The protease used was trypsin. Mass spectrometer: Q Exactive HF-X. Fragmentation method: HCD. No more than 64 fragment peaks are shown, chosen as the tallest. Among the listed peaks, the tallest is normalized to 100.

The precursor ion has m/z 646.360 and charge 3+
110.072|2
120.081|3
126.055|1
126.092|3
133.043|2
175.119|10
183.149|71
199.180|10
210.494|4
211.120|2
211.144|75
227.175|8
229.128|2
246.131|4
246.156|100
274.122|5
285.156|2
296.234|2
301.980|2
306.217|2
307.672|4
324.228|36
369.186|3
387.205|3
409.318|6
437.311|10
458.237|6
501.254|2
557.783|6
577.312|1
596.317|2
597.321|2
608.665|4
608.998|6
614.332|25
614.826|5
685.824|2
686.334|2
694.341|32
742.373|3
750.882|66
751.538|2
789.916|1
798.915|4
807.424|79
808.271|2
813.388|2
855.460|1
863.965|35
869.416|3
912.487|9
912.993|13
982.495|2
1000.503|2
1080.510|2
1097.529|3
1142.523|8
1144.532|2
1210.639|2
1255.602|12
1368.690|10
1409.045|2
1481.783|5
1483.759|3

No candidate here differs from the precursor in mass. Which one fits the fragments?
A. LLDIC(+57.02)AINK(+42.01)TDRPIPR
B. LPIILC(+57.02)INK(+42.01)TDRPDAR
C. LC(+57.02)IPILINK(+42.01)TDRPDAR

B fits best.

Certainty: high, 99%
Interpreted peaks: y1 = 175.12; y2 = 246.16; y4 = 458.24; y5 = 614.33; y5(2+) = 307.67; y9(2+) = 557.78; y11(2+) = 694.34; y12(2+) = 750.88; y13(2+) = 807.42; y14(2+) = 863.97; y15(2+) = 912.49; y15(3+) = 608.67; b2 = 211.14; b3 = 324.23; b4 = 437.31; y2-NH3 = 229.13; y7-NH3 = 813.39; y9-NH3 = 1097.53; y11-NH3(2+) = 685.82; y12-NH3(2+) = 742.37; y13-NH3(2+) = 798.92; y14-NH3(2+) = 855.46; b3-H2O = 306.22; a2 = 183.15; a3 = 296.23; a4 = 409.32; internal-II-CO = 199.18; internal-II = 227.18; internal-LC(+57.02) = 274.12; internal-NK(+42.01) = 285.16; internal-DRP = 369.19; internal-ILC(+57.02) = 387.21; immonium K(ac)-NH3 = 126.09; immonium C(cam) = 133.04; y15(3+) M+1 = 609.00; y15(2+) M+1 = 912.99